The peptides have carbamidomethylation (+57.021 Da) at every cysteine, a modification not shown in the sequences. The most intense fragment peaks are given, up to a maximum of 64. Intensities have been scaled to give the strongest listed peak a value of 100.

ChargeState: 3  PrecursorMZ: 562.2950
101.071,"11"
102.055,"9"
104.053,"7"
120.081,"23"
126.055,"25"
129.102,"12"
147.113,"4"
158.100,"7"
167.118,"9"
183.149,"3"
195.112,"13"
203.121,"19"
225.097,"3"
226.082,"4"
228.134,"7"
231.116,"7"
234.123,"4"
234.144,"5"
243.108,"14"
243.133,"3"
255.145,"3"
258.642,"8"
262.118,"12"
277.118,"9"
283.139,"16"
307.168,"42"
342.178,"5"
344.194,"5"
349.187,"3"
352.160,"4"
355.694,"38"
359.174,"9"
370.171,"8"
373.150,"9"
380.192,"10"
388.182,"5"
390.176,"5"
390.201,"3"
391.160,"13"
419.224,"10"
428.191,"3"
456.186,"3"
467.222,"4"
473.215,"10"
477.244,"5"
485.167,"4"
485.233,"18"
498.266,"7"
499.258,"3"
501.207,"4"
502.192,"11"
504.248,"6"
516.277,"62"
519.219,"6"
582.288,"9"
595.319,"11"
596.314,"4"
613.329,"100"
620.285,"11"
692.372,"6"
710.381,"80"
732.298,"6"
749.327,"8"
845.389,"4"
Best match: MVQNFELLPPPGQSK (secure, 99%)
Modifications: none; Elemental formula: C76H121N19O22S; Monoisotopic mass: 1683.8654 Da; Precursor error: -1.3 ppm; Matched intensity: 86%; Cleavages seen: 11 of 14; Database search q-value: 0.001; Precursor neutral mass: 1683.863 Da; Order not shown by the fragments: M1-V2, G12-Q13
Fragment matches: 101.071 is Imm-Q, 102.055 is Imm-E, 104.053 is Imm-M, 120.081 is Imm-F, 129.102 is y1-H2O, 147.113 is y1, 167.118 is internal-PP-CO, 195.112 is internal-PP, 203.121 is a2, 228.134 is internal-VQ, 231.116 is b2, 234.123 is internal-NF-CO, 234.144 is y2, 243.108 is internal-QN, 243.133 is internal-EL, 258.642 is y5++, 262.118 is internal-NF, 277.118 is internal-FE, 283.139 is internal-PGQ, 307.168 is y6++, 342.178 is internal-VQN, 344.194 is y3-H2O, 349.187 is internal-PPPG, 355.694 is y7++, 359.174 is b3, 370.171 is internal-PGQS, 373.150 is internal-NFE-H2O, 380.192 is internal-PPGQ, 390.176 is internal-QNF, 390.201 is internal-FEL, 391.160 is internal-NFE, 419.224 is y4, 456.186 is b4-NH3, 467.222 is internal-PPGQS, 473.215 is b4, 477.244 is internal-PPPGQ, 498.266 is y5-H2O, 504.248 is internal-NFEL, 516.277 is y5, 519.219 is internal-QNFE, 595.319 is y6-H2O, 613.329 is y6, 620.285 is b5, 692.372 is y7-H2O, 710.381 is y7, 732.298 is b6-NH3, 749.327 is b6, 845.389 is b7-NH3

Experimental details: The enzyme used for digestion was trypsin. The instrument used was Q Exactive.